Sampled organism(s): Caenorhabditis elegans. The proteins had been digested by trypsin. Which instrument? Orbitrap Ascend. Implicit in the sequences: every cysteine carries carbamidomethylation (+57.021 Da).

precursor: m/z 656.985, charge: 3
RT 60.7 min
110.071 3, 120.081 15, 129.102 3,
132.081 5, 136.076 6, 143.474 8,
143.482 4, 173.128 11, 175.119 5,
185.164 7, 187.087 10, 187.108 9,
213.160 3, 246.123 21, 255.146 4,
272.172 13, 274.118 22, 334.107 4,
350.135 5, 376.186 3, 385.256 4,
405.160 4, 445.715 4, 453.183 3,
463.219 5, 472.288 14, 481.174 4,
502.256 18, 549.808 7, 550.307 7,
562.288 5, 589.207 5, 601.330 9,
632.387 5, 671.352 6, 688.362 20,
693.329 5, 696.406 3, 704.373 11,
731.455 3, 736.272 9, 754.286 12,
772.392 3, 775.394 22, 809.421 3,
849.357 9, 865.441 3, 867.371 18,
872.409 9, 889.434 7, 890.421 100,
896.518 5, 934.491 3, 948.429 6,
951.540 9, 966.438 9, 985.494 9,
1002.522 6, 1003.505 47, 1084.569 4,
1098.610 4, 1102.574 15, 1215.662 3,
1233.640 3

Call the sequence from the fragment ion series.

Precursor neutral mass is 1967.933 Da (m/z 656.985, charge state 3+).

From the C-terminus, the y series, with water plus one proton (19.018) as its origin:
y1 175.119: +156.101 = R
y2 272.172: +97.053 = P
y3 385.256: +113.084 = L/I
y4 472.288: +87.032 = S
y5 601.330: +129.042 = E
y6 688.362: +87.032 = S
y7 775.394: +87.032 = S
y8 890.421: +115.027 = a gap consistent with D
y9 1003.505: +113.084 = L/I
y10 1102.574: +99.069 = V
y11 1215.662: +113.088 = L/I
From the last y ion to the intact peptide (MH+): 753.28 = a gap, not read here

b-ion series, N-terminus onward, starting at 1.007 (a proton):
b2 274.118: +273.111 = maybe C(+57.02) + L/I, or S + W; order not shown
b3 405.160: +131.042 = M
b ion 754.286: +349.126 = maybe W + Y; order not shown
b ion 867.371: +113.085 = L/I
b ion 966.438: +99.067 = V

Reading, N- to C-terminus: <gap 273.111>M<gap 349.126>LVL<gap 115.027>SSESLPR (unresolved stretches are given as masses). Read L as L or I.

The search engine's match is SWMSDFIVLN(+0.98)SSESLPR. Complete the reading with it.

The gap of 273.111 is SW, calculated 273.111.
The gap of 349.126 is SDF, calculated 349.127.
The gap of 115.027 is N(+0.98), calculated 115.027.
The peptide's calculated mass is 1967.930 Da.

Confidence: 99%
Assignments: Imm-F (120.081); y1 (175.119); internal-IV-CO (185.164); internal-IV (213.160); a2 (246.123); y2-NH3 (255.146); y2 (272.172); b2 (274.118); internal-MSD (334.107); internal-SDF (350.135); internal-DFI (376.186); y3 (385.256); b3 (405.160); y8^2 (445.715); internal-SDFI (463.219); y4 (472.288); internal-MSDF (481.174); y9^2 (502.256); b5-H2O (589.207); y5 (601.330); y6 (688.362); b6-H2O (736.272); b6 (754.286); y7 (775.394); b7-H2O (849.357); b7 (867.371); y8-H2O (872.409); y8 (890.421); b8-H2O (948.429); b8 (966.438); y9-H2O (985.494); y9 (1003.505); y10-H2O (1084.569); y10 (1102.574); y11 (1215.662)